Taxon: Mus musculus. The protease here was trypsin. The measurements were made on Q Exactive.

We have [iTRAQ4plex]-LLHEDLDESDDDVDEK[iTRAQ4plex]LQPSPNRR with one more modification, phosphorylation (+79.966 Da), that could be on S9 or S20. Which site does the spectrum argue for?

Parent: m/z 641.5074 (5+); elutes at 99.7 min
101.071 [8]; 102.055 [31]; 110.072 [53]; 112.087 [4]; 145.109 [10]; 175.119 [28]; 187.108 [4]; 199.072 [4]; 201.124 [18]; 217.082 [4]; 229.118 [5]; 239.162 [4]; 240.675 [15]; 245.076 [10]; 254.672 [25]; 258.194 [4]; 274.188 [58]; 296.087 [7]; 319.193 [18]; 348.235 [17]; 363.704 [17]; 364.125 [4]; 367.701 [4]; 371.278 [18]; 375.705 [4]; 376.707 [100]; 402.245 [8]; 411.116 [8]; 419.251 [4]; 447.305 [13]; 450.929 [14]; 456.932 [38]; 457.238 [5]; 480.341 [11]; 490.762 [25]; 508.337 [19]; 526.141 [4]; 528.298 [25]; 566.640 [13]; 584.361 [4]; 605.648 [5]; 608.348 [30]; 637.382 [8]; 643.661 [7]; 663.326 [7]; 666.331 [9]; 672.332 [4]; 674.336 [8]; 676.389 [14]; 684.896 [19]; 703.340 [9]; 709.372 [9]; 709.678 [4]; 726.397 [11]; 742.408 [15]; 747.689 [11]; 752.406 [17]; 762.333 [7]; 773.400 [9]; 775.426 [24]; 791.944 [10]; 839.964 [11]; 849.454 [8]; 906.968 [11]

The position is S9, as in [iTRAQ4plex]-LLHEDLDES[Phospho]DDDVDEK[iTRAQ4plex]LQPSPNRR. On the basis of y10^3+ at 456.932, y12^3+ at 528.298 and y10^2+ at 684.896, the site that fits is S9, not S20.

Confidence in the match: very high
Assignments: Imm-Q (101.071), Imm-E (102.055), Imm-H (110.072), Imm-R-17 (112.087), whole tag (145.109), y1 (175.119), internal DL-28 (201.124), internal ED-28 (217.082), internal DL (229.118), internal ED (245.076), b3^2+ (254.672), b1 (258.194), b4^2+ (319.193), y6^2+ (363.704), b5-18^2+ (367.701), b2 (371.278), b5^2+ (376.707), internal EK[iTRAQ4plex] (402.245), y10^3+ (456.932), a3 (480.341), b7^2+ (490.762), b3 (508.337), y12^3+ (528.298), y13^3+ (566.640), b4 (637.382), y10-17^2+ (676.389), y10^2+ (684.896), y6-17 (709.372), y6 (726.397), y11^2+ (742.408), b5 (752.406), b12-98^2+ (762.333), y12^2+ (791.944), y13^2+ (849.454), y14^2+ (906.968)